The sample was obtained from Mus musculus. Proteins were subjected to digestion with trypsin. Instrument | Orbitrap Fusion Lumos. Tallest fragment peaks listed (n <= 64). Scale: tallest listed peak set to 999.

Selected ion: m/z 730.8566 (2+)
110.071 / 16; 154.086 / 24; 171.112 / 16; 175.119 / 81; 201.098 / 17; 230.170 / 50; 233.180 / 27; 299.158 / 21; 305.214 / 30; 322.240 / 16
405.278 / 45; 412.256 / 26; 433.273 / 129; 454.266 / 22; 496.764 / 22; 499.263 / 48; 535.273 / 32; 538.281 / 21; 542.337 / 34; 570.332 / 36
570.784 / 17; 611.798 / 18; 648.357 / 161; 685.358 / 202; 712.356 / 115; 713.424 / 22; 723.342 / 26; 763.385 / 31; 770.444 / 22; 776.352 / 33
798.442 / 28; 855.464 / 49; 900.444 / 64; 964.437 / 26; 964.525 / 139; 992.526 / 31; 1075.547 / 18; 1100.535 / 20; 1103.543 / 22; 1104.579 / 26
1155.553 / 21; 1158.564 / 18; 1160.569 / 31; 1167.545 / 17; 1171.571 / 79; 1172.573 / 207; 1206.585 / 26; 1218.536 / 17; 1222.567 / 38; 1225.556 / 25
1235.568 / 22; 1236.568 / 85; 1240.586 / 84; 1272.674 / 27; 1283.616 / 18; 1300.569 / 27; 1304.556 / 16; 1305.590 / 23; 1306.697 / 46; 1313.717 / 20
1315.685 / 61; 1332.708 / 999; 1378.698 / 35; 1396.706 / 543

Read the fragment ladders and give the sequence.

The 2+ precursor ion, m/z 730.8566, has neutral mass 1459.699 Da.

b series, reading in from the N-terminus, initial value a proton (1.007):
b1 433.273: +432.266 = Q with the terminal +304.21
b2 570.332: +137.059 = H
b3 685.358: +115.026 = D
b4 798.442: +113.084 = L/I
b5 855.464: +57.022 = G
b6 992.526: +137.062 = H
MH+ minus water minus the last b ion: 450.17 = residues not identified by this step

Together the steps give (+304.21)-QHDLGH{450.17}, with each open stretch written as its mass. Any L could be I.

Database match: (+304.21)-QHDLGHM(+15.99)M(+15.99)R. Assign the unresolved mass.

450.17 = M(+15.99)M(+15.99)R (calculated 450.172)
Total: 1459.698 Da calculated, 1459.699 Da from the precursor.

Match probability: 0.99
Matched peaks: 110.071 [immonium H]; 175.119 [y1]; 305.214 [intact tag]; 405.278 [a1]; 433.273 [b1]; 496.764 [b6^2+]; 542.337 [a2]; 570.332 [b2]; 685.358 [b3]; 712.356 [y6-CH4SO]; 770.444 [a4]; 776.352 [y6]; 798.442 [b4]; 855.464 [b5]; 964.437 [y8-CH4SO]; 964.525 [a6]; 992.526 [b6]